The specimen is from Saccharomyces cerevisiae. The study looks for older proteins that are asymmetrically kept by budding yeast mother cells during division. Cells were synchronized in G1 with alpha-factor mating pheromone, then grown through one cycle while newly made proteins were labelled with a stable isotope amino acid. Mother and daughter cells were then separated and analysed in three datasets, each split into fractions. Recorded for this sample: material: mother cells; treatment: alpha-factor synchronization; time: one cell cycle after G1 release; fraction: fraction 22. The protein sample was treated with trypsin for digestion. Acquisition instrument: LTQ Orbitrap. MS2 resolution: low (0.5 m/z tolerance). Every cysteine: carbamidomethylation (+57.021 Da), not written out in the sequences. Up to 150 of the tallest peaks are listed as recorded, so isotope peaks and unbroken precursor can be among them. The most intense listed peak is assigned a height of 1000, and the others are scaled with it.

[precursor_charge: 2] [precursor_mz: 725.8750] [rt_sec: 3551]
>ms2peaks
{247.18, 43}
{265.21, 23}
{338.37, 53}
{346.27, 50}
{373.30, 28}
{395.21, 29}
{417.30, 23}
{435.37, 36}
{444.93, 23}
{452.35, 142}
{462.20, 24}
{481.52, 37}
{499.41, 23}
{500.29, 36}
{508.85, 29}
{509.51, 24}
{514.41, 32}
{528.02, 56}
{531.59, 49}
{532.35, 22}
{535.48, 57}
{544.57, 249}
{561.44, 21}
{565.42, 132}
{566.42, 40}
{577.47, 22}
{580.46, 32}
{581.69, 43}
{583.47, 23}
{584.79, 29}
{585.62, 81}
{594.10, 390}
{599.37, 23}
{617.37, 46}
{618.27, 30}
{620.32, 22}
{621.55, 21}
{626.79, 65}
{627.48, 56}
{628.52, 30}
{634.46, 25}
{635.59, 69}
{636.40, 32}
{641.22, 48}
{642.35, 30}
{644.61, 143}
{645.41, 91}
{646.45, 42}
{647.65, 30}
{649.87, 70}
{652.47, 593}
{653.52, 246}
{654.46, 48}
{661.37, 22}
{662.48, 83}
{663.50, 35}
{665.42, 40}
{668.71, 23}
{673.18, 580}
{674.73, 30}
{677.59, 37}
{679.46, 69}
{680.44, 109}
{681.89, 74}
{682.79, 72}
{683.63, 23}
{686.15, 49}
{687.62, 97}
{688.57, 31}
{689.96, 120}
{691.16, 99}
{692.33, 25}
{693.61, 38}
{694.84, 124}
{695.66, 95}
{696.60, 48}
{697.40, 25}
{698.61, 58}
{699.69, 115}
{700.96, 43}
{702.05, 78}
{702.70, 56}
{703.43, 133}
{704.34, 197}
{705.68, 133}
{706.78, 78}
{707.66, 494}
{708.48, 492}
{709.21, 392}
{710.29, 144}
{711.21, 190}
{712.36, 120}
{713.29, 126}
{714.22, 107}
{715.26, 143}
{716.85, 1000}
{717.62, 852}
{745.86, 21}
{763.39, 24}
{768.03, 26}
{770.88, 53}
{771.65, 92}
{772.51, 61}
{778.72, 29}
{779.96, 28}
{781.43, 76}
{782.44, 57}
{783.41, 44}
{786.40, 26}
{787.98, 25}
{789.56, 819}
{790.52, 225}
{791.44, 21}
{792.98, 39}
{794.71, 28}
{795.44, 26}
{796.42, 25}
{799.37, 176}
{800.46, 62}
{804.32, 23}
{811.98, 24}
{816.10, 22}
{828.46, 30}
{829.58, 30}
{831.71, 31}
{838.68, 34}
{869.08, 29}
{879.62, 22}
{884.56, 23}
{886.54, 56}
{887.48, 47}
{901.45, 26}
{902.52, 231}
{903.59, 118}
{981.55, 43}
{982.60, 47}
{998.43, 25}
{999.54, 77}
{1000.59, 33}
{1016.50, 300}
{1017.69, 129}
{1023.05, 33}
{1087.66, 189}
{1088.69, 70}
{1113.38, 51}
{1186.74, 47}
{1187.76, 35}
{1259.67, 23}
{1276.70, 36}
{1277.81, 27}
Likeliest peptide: YTVANLHSLNYR - 0.99
Elemental formula: C65H99N19O19; Theoretical neutral mass: 1449.7365 Da; Mass error: -0.7 ppm; Neutral mass: 1449.735 Da; Residues whose order the peaks leave open: none
Peak identities: 338.37 is y2+ | 452.35 is y3+ | 565.42 is y4+ | 652.47 is y5+ | 789.56 is y6+ | 902.52 is y7+ | 1016.50 is y8+ | 1087.66 is y9+ | 544.57 is y9++ | 1186.74 is y10+ | 594.10 is y10++ | 644.61 is y11++ | 265.21 is b2+ | 662.48 is b6+ | 799.37 is b7+ | 886.54 is b8+ | 1276.70 is b11+ | 884.56 is y7-H2O+ | 247.18 is b2-H2O+ | 346.27 is b3-H2O+ | 417.30 is b4-H2O+ | 982.60 is b9-NH3+ | 1259.67 is b11-NH3+ | 716.85 is prec-H2O++ | 566.42 is y4+ isotope | 653.52 is y5+ isotope | 663.50 is b6+ isotope | 790.52 is y6+ isotope | 800.46 is b7+ isotope | 903.59 is y7+ isotope | 1017.69 is y8+ isotope | 1088.69 is y9+ isotope | 1187.76 is y10+ isotope | 1277.81 is b11+ isotope